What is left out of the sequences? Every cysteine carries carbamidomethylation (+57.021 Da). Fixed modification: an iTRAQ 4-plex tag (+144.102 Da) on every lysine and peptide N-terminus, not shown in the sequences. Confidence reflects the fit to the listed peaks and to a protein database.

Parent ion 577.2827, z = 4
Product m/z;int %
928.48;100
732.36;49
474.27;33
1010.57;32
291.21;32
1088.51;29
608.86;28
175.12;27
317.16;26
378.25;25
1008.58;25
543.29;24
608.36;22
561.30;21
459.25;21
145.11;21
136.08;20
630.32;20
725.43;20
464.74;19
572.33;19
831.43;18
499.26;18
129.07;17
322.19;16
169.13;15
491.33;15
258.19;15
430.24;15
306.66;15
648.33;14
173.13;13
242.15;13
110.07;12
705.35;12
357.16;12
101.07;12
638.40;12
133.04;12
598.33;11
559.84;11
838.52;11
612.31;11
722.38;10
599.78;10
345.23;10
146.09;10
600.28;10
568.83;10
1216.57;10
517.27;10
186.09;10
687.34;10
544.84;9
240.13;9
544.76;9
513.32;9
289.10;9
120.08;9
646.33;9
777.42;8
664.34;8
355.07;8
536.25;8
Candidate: LSESSGQGSIQCPVCLHFR - 0.99
PTMs: only the fixed ones
Precursor error: -2.1 ppm
Cleavages seen: 15 of 18
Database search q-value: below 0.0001
Precursor neutral mass: 2305.102 Da
Residues whose order the peaks leave open: Q7-I10
Fragment matches:
m/z 175.12: y1
m/z 322.19: y2
m/z 459.25: y3
m/z 572.33: y4
m/z 732.36: y5
m/z 831.43: y6
m/z 928.48: y7
m/z 464.74: y7(2+)
m/z 1088.51: y8
m/z 544.76: y8(2+)
m/z 1216.57: y9
m/z 258.19: b1
m/z 345.23: b2
m/z 474.27: b3
m/z 561.30: b4
m/z 648.33: b5
m/z 705.35: b6
m/z 536.25: y8-NH3(2+)
m/z 600.28: y9-NH3(2+)
m/z 543.29: b4-H2O
m/z 630.32: b5-H2O
m/z 687.34: b6-H2O
m/z 186.09: internal GQ
m/z 242.15: internal IQ
m/z 289.10: internal QC
m/z 357.16: internal CPV
m/z 101.07: Imm-Q
m/z 110.07: Imm-H
m/z 120.08: Imm-F
m/z 133.04: Imm-C(cam)
m/z 145.11: tag ion

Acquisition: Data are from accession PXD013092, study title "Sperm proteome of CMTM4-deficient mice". The sample was prepared from Mus musculus. Sample details: material: sperm; itraq mix: Cmtm4 knockout and wild type. Protease: trypsin. Source instrument: Q Exactive.